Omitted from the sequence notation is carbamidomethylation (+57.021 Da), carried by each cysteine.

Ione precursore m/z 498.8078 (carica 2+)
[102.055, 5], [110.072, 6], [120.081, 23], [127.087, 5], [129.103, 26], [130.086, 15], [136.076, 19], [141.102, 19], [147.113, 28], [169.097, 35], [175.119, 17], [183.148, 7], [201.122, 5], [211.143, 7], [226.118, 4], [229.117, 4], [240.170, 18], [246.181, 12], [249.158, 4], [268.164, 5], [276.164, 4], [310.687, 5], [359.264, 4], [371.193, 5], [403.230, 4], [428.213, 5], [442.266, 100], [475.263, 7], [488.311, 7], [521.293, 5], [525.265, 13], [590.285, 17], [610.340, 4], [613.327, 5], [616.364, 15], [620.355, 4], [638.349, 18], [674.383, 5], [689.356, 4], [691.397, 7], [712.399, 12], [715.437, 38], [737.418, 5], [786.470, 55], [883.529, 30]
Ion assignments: no ion series assigned
Peptide: unidentified
Precursor neutral mass: 995.601 Da

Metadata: Enzyme used for proteolysis: trypsin. Instrument: Q Exactive.